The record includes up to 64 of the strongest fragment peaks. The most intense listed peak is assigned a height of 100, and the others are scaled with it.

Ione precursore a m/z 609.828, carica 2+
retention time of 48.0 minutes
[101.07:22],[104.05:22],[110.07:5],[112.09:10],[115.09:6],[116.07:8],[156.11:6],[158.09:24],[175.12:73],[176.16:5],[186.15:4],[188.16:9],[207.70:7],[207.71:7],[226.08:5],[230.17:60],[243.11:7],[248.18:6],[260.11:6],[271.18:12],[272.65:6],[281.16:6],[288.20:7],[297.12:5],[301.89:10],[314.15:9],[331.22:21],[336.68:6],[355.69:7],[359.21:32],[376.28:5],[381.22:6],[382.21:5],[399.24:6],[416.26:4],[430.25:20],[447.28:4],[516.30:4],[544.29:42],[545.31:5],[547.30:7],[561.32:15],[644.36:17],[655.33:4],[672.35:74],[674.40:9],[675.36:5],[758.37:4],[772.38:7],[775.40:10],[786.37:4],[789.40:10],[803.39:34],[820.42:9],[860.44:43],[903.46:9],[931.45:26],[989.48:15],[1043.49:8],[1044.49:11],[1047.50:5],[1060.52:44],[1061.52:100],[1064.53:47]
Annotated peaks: 175.12 = y1+ +R, 288.20 = y2+ +L, 416.26 = y3+ +Q, 547.30 = y4+ +M, 675.36 = y5+ +Q, 789.40 = y6+ +N, 860.44 = y7+ +A, 359.21 = b1+ +[TMT6plex]-E, 430.25 = b2+ +A, 544.29 = b3+ +N, 672.35 = b4+ +Q, 803.39 = b5+ +M, 931.45 = b6+ +Q, 158.09 = y1-NH3+, 271.18 = y2-NH3+, 399.24 = y3-NH3+, 772.38 = y6-NH3+, 655.33 = b4-NH3+, 786.37 = b5-NH3+, 331.22 = a1+, 516.30 = a3+, 644.36 = a4+, 775.40 = a5+, 903.46 = a6+, 243.11 = NQ internal, 260.11 = QM internal, 314.15 = ANQ internal, 101.07 = immonium Q, 104.05 = immonium M, 112.09 = immonium R-NH3, 230.17 = intact tag
Peptide matches:
1) [TMT6plex]-EANQMQLR	very high
Formula: C47[13C]4H88N15[15N]O16S
Theoretical neutral mass: 1217.6389 Da
Share of listed intensity explained: 61%
Protein match: VWFA domain-containing protein (Col6a6, B9EK79)
Taxon: Mus musculus
Order not fixed by the main ion series: none

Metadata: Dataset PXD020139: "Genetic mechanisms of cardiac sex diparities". The biological material was derived from Mus musculus. Experimental condition: material: heart; mixed conditions: sexes and strains or genotypes in one TMT set; fraction: 3. Digest: trypsin. MS/MS on Q Exactive HF, fragmentation by HCD.